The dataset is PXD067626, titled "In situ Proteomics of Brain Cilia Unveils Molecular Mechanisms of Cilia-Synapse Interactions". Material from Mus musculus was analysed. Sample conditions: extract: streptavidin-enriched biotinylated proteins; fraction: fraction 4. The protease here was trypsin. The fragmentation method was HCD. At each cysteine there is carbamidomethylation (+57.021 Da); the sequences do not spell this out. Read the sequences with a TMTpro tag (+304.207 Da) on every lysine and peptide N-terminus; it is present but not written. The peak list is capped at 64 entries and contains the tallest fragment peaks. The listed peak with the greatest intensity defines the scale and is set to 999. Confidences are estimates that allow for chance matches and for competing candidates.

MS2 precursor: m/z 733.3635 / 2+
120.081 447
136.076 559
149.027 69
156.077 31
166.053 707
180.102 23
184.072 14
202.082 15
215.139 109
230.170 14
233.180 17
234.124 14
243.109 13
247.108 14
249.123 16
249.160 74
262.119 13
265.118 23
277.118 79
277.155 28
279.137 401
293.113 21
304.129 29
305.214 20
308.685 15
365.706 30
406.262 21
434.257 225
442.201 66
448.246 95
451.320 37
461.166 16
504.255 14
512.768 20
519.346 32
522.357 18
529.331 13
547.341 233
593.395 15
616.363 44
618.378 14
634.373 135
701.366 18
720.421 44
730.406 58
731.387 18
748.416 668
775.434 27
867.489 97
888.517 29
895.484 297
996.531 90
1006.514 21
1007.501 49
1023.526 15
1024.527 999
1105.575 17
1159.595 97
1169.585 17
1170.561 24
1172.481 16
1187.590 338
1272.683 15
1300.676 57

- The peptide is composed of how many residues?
  9 residues in total.

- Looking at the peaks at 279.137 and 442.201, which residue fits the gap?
  With a residue mass of 163.063, tyrosine (Y) matches the gap of 163.064.

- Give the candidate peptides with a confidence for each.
  #1 EISNFEYLM[Oxidation] 99%

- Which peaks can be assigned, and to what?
  y1 166.053, y2 279.137, y3 442.201, b1 434.257, b2 547.341, b3 634.373, b4 748.416, b5 895.484, b6 1024.527, b7 1187.590, b8 1300.676, y2-CH4SO 215.139, b2-H2O 529.331, b3-H2O 616.363, b4-H2O 730.406, b4-NH3 731.387, b6-H2O 1006.514, b6-NH3 1007.501, b7-H2O 1169.585, b7-NH3 1170.561, a1 406.262, a2 519.346, a4 720.421, a5 867.489, a6 996.531, a7 1159.595, a8 1272.683, parent-CH4SO++ 701.366, internal-SN-H2O 184.072, internal-SN 202.082, internal-NF-CO 234.124, internal-FE-CO 249.123, internal-YL-CO 249.160, internal-NF 262.119, internal-EY-CO 265.118, internal-FE 277.118, internal-YL 277.155, internal-EY 293.113, Imm-F 120.081, Imm-Y 136.076, whole tag 305.214

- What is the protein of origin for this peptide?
  Neurobeachin-like protein 2 (Nbeal2, Q6ZQA0), residues 2060 to 2068 (other genes whose proteins hold it: 3).